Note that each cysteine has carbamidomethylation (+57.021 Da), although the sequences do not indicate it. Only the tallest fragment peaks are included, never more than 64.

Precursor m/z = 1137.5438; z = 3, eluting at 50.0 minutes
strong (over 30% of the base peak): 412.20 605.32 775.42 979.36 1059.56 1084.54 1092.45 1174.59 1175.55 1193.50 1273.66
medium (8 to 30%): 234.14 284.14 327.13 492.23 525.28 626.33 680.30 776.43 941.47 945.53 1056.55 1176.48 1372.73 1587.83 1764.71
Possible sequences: {"(+42.01)-M(+15.99)NEDTGTDYITPWQLSQVVDGGGIGIIEESK": "fairly high, 90%"}
Mods: acetylation on the N-terminus and oxidation on M1; Formula: C147H228N36O55S; Order not shown by the fragments: M1-T11, P12-L15, S16-Q17, G23-I24, G25-I26, S30-K31
Fragment matches:
ion	m/z
y2	234.14
int(PW)	284.14
int(PWQ)	412.20
y4	492.23
int(PWQL)	525.28
y5	605.32
y7	775.42
y9	945.53
y20 2+	1056.55
y11	1059.56
y12	1174.59
y13	1273.66
y14	1372.73
y16	1587.83

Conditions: Sample source (organism): Homo sapiens. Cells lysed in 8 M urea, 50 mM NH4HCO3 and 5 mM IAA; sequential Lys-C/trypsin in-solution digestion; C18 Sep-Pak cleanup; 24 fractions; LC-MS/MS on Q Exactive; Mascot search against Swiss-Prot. Conditions of this sample: run type: fraction series; strain: Hep3B; material: cells; health: hepatocellular carcinoma; method: Q Exactive, data-dependent LC-MS/MS; fraction: fraction 8. Peptides were fragmented with HCD.